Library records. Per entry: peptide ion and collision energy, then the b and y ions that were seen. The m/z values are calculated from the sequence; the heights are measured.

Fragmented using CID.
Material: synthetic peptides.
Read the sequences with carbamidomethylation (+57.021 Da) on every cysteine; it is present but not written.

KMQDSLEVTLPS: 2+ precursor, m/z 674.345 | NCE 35
[
mz=203.10 | intensity=19 | ann=y2
mz=260.14 | intensity=1 | ann=b2
mz=316.19 | intensity=4 | ann=y3
mz=352.18 | intensity=1 | ann=b6^2
mz=388.20 | intensity=1 | ann=b3
mz=417.23 | intensity=2 | ann=y4
mz=466.23 | intensity=1 | ann=b8^2
mz=503.23 | intensity=1 | ann=b4
mz=516.30 | intensity=5 | ann=y5
mz=516.76 | intensity=5 | ann=b9^2
mz=573.30 | intensity=7 | ann=b10^2
mz=590.26 | intensity=1 | ann=b5
mz=621.82 | intensity=52 | ann=b11^2
mz=703.34 | intensity=2 | ann=b6
mz=758.43 | intensity=1 | ann=y7
mz=832.39 | intensity=4 | ann=b7
mz=845.46 | intensity=1 | ann=y8
mz=931.46 | intensity=10 | ann=b8
mz=960.49 | intensity=1 | ann=y9
mz=1032.50 | intensity=7 | ann=b9
mz=1088.55 | intensity=1 | ann=y10
mz=1145.59 | intensity=100 | ann=b10
mz=1219.59 | intensity=1 | ann=y11
]

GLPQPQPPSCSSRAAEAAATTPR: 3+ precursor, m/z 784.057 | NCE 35
[
mz=268.17 | intensity=1 | ann=b3
mz=272.17 | intensity=1 | ann=y2
mz=273.16 | intensity=1 | ann=y5^2
mz=344.19 | intensity=1 | ann=y7^2
mz=373.22 | intensity=1 | ann=y3
mz=396.22 | intensity=3 | ann=b4
mz=444.23 | intensity=1 | ann=y9^2
mz=474.27 | intensity=1 | ann=y4
mz=493.28 | intensity=1 | ann=b5
mz=545.30 | intensity=1 | ann=y5
mz=601.32 | intensity=1 | ann=y12^2
mz=616.34 | intensity=1 | ann=y6
mz=621.34 | intensity=6 | ann=b6
mz=687.38 | intensity=2 | ann=y7
mz=696.84 | intensity=1 | ann=b13^2
mz=718.39 | intensity=1 | ann=b7
mz=732.36 | intensity=1 | ann=b14^2
mz=767.88 | intensity=3 | ann=b15^2
mz=768.37 | intensity=3 | ann=y15^2
mz=815.44 | intensity=1 | ann=b8
mz=816.42 | intensity=2 | ann=y8
mz=816.89 | intensity=2 | ann=y16^2
mz=832.40 | intensity=2 | ann=b16^2
mz=865.42 | intensity=30 | ann=y17^2
mz=867.92 | intensity=2 | ann=b17^2
mz=887.46 | intensity=1 | ann=y9
mz=903.43 | intensity=2 | ann=b18^2
mz=929.45 | intensity=2 | ann=y18^2
mz=938.95 | intensity=1 | ann=b19^2
mz=958.50 | intensity=1 | ann=y10
mz=977.97 | intensity=100 | ann=y19^2
mz=989.48 | intensity=1 | ann=b20^2
mz=1042.00 | intensity=1 | ann=y20^2
mz=1062.50 | intensity=1 | ann=b10
mz=1090.53 | intensity=5 | ann=y21^2
mz=1114.60 | intensity=1 | ann=y11
mz=1147.07 | intensity=1 | ann=y22^2
mz=1149.54 | intensity=1 | ann=b11
mz=1201.63 | intensity=1 | ann=y12
mz=1236.57 | intensity=1 | ann=b12
mz=1392.67 | intensity=1 | ann=b13
mz=1448.69 | intensity=1 | ann=y14
]

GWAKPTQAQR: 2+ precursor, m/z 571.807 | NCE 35
[
mz=175.12 | intensity=1 | ann=y1
mz=244.11 | intensity=9 | ann=b2
mz=302.16 | intensity=1 | ann=y5^2
mz=303.18 | intensity=1 | ann=y2
mz=315.15 | intensity=7 | ann=b3
mz=321.17 | intensity=1 | ann=b6^2
mz=350.69 | intensity=2 | ann=y6^2
mz=374.21 | intensity=1 | ann=y3
mz=414.74 | intensity=11 | ann=y7^2
mz=420.72 | intensity=1 | ann=b8^2
mz=443.24 | intensity=1 | ann=b4
mz=450.26 | intensity=9 | ann=y8^2
mz=502.27 | intensity=1 | ann=y4
mz=540.29 | intensity=2 | ann=b5
mz=543.30 | intensity=2 | ann=y9^2
mz=603.32 | intensity=2 | ann=y5
mz=641.34 | intensity=1 | ann=b6
mz=700.37 | intensity=100 | ann=y6
mz=769.40 | intensity=1 | ann=b7
mz=828.47 | intensity=8 | ann=y7
mz=840.44 | intensity=1 | ann=b8
mz=899.51 | intensity=5 | ann=y8
mz=968.49 | intensity=1 | ann=b9
]

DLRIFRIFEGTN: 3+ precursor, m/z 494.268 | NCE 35
[
mz=193.11 | intensity=1 | ann=b3^2
mz=229.12 | intensity=1 | ann=b2
mz=234.11 | intensity=1 | ann=y2
mz=249.66 | intensity=1 | ann=b4^2
mz=291.13 | intensity=2 | ann=y3
mz=323.19 | intensity=1 | ann=b5^2
mz=385.22 | intensity=6 | ann=b3
mz=401.24 | intensity=8 | ann=b6^2
mz=418.72 | intensity=1 | ann=y7^2
mz=420.17 | intensity=3 | ann=y4
mz=457.78 | intensity=5 | ann=b7^2
mz=498.30 | intensity=1 | ann=b4
mz=531.32 | intensity=41 | ann=b8^2
mz=548.79 | intensity=1 | ann=y9^2
mz=567.24 | intensity=1 | ann=y5
mz=595.84 | intensity=37 | ann=b9^2
mz=624.35 | intensity=20 | ann=b10^2
mz=645.37 | intensity=1 | ann=b5
mz=674.87 | intensity=100 | ann=b11^2
mz=680.33 | intensity=1 | ann=y6
mz=683.39 | intensity=1 | ann=y11^2
mz=801.47 | intensity=1 | ann=b6
mz=836.43 | intensity=1 | ann=y7
]

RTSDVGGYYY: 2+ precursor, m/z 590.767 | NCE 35
[
mz=182.08 | intensity=12 | ann=y1
mz=258.16 | intensity=1 | ann=b2
mz=280.15 | intensity=1 | ann=b5^2
mz=308.66 | intensity=1 | ann=b6^2
mz=337.17 | intensity=1 | ann=b7^2
mz=345.14 | intensity=54 | ann=y2
mz=345.19 | intensity=54 | ann=b3
mz=418.70 | intensity=9 | ann=b8^2
mz=460.22 | intensity=4 | ann=b4
mz=500.23 | intensity=50 | ann=b9^2
mz=508.21 | intensity=5 | ann=y3
mz=559.28 | intensity=18 | ann=b5
mz=565.23 | intensity=2 | ann=y4
mz=616.30 | intensity=5 | ann=b6
mz=622.25 | intensity=8 | ann=y5
mz=673.33 | intensity=11 | ann=b7
mz=721.32 | intensity=3 | ann=y6
mz=836.35 | intensity=100 | ann=y7
mz=836.39 | intensity=100 | ann=b8
mz=923.38 | intensity=1 | ann=y8
mz=999.45 | intensity=53 | ann=b9
]